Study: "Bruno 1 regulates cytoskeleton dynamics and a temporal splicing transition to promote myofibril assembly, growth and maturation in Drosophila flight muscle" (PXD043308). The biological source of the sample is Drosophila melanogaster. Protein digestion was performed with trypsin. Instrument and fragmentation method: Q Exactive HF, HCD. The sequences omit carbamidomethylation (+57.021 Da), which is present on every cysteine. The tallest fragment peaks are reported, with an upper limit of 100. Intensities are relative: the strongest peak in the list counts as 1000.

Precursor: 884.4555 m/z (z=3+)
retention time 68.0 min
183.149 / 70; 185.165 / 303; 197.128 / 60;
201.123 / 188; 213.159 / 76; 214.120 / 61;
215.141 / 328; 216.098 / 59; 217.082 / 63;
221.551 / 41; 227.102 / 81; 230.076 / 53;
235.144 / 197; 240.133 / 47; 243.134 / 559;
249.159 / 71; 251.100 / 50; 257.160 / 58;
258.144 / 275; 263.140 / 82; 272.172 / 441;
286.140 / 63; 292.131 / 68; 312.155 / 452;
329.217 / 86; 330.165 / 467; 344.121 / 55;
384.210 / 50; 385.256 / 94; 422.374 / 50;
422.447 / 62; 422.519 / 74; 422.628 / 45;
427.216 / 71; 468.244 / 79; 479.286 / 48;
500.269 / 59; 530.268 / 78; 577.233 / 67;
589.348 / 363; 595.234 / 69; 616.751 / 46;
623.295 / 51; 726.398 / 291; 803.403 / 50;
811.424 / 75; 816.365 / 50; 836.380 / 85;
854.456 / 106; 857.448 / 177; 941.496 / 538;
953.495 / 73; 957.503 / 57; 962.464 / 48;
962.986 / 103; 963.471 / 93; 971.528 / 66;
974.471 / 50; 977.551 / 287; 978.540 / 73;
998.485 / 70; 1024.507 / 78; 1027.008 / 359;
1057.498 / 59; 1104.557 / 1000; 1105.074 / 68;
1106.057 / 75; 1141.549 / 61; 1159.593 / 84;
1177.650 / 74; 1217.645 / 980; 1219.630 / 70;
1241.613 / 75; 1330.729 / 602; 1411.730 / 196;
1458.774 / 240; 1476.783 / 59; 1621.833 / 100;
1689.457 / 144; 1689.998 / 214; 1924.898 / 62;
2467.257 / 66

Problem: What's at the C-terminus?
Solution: Residue: arginine (R).

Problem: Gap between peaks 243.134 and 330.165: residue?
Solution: The difference is 87.031, which corresponds to serine (S), residue mass 87.032.

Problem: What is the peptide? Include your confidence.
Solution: LESLGVGASTDYQIIYSQHGFLPR - 0.99

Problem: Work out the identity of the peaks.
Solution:
272.172  y2
385.256  y3
589.348  y5
726.398  y6
854.456  y7
941.496  y8
1104.557  y9
1217.645  y10
1330.729  y11
1458.774  y12
1621.833  y13
811.424  y13++
962.986  y16++
998.485  y17++
1027.008  y18++
1105.074  y20++
243.134  b2
330.165  b3
500.269  b5
312.155  b3-H2O
215.141  a2
201.123  SL internal
214.120  GVG internal
216.098  SQ internal
217.082  ES internal
240.133  SLG-H2O internal
251.100  YS internal
258.144  SLG internal
292.131  YQ internal